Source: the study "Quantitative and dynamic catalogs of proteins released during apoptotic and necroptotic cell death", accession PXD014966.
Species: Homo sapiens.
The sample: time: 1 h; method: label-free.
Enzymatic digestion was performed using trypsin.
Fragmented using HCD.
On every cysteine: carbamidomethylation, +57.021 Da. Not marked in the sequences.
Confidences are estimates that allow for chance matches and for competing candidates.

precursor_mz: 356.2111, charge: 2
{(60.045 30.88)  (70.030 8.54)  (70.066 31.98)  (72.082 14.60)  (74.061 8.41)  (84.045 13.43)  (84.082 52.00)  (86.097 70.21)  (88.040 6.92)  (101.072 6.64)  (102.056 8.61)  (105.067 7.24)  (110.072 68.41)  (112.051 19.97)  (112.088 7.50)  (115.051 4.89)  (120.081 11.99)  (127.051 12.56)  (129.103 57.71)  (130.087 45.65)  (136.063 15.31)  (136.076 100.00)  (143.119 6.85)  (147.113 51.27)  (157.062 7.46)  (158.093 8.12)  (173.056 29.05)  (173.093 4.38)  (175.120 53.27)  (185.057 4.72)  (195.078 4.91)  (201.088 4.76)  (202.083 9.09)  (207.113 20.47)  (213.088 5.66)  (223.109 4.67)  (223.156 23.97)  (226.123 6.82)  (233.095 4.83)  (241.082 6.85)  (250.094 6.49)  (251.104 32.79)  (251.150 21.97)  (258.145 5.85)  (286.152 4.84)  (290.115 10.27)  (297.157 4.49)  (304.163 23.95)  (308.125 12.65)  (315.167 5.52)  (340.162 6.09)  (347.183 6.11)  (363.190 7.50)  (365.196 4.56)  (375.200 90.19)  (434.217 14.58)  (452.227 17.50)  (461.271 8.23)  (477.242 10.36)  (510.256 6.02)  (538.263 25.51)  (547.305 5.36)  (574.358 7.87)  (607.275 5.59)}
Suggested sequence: SGLGHLK (tentative, 60%)
Assigned peaks: 60.045 is a(1) | 84.082 is Imm-K-NH3 | 86.097 is Imm-L/I | 110.072 is Imm-H | 127.051 is b(2)-H2O | 129.103 is y(1)-H2O | 130.087 is y(1)-NH3 | 147.113 is y(1) | 258.145 is b(3) | 297.157 is b(4)-H2O | 315.167 is b(4) | 365.196 is int. GLGH | 434.217 is b(5)-H2O | 452.227 is b(5) | 547.305 is b(6)-H2O